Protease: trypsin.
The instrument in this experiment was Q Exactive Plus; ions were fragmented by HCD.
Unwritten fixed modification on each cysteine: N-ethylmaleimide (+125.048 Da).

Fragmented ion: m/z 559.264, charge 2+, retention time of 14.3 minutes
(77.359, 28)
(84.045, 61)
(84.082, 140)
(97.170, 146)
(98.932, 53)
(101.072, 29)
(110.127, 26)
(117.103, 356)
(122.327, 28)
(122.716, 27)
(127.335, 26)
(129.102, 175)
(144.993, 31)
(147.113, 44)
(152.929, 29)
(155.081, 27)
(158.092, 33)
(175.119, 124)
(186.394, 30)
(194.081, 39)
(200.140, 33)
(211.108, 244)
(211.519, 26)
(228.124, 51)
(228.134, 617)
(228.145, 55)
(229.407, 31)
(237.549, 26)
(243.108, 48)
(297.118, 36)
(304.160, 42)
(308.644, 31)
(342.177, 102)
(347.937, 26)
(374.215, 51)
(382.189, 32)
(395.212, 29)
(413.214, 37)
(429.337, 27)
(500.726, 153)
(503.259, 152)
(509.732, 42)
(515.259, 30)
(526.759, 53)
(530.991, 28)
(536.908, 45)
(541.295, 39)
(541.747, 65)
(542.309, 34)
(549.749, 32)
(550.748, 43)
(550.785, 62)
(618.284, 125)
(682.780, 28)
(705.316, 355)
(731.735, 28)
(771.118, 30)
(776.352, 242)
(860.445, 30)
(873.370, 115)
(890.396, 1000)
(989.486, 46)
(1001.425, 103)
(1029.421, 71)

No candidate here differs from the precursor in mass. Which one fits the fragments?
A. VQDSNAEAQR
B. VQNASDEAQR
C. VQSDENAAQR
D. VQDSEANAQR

Option B.

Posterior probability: 0.99
Identified fragments: y1+ (175.12); y3+ (374.22); y4+ (503.26); y5+ (618.28); y6+ (705.32); y7+ (776.35); y8+ (890.40); y9++ (509.73); b2+ (228.13); b3+ (342.18); b4+ (413.21); y1-NH3+ (158.09); y8-NH3+ (873.37); y9-NH3+ (1001.43); y9-H2O++ (500.73); b2-NH3+ (211.11); a2+ (200.14); parent-NH3++ (550.75); int. QN (243.11); immonium E-H2O (84.05); immonium Q (101.07)